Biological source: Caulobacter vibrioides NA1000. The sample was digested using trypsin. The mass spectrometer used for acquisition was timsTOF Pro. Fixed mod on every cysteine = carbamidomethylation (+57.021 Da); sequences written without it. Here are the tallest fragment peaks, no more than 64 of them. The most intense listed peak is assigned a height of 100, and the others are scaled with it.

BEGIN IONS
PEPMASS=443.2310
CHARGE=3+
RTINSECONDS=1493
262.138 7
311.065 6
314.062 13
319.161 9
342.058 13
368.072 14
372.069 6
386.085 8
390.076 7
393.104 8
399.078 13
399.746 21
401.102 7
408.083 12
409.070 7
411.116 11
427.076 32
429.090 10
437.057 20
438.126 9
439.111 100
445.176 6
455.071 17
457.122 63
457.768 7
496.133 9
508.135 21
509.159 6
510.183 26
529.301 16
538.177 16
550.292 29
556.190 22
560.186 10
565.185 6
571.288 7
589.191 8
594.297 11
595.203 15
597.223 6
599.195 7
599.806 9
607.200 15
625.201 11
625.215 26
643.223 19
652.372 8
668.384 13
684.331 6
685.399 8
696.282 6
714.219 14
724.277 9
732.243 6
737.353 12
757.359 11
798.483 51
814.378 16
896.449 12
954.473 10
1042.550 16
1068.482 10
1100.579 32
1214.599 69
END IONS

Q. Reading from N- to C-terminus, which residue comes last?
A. K (lysine).

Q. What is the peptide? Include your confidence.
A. LDGEDLRPLGDK
Estimated probability: 0.99
Other possibilities: n/a

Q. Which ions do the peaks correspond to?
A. y2 = 262.138; y3 = 319.161; y7^2+ = 399.746; y5 = 529.301; y10^2+ = 550.292; y6 = 685.399; y7 = 798.483; b8 = 896.449; y9 = 1042.550; y11 = 1214.599